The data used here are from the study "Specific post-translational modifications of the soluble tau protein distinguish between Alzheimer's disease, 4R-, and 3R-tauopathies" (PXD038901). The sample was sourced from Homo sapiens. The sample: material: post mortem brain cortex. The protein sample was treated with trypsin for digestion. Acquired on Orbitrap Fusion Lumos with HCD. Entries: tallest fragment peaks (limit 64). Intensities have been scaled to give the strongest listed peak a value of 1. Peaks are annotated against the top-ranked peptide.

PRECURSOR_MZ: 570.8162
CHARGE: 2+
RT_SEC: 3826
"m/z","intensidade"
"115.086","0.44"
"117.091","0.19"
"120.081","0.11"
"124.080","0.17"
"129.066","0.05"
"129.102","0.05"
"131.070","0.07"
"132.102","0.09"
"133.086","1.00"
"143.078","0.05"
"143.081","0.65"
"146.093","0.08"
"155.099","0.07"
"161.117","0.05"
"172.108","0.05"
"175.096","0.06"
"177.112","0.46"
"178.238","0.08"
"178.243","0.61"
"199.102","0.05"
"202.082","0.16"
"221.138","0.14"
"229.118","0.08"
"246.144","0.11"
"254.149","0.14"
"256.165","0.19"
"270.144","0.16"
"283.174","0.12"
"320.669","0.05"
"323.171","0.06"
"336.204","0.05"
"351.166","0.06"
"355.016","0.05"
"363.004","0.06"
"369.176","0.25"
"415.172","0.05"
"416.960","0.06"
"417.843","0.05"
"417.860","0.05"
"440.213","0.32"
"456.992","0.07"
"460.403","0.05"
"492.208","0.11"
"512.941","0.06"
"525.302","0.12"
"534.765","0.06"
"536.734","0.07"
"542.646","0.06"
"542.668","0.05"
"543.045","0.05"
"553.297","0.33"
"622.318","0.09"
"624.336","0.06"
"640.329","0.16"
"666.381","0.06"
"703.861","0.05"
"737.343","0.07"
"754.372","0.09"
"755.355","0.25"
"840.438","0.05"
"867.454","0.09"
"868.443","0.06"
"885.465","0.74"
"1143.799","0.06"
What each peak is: y1+ +I 132.10 | y2+ +N 246.14 | y9+ 885.47 | b1+ +[Carbamyl]-V 143.08 | b2+ +L 256.17 | b6+ 624.34 | y2-NH3+ 229.12 | y9-H2O+ 867.45 | y9-NH3+ 868.44 | a1+ 115.09 | PGV internal 254.15 | PGVD internal 369.18 | PGVDA internal 440.21 | PGVDAL internal 553.30
Candidate: [Carbamyl]-VLPGVDALSNI (highly likely, 90%)
PTMs: carbamylation on the N-terminus | Theoretical neutral mass: 1139.6186 Da | Share of listed intensity explained: 38% | Bonds covered: 5 of 10 | Source protein: Phosphoglycerate kinase 1 (PGK1, P00558) | Protein positions: 407-417 | Measured neutral mass: 1139.618 Da | Stretches of unproven order: P3-D6, A7-S9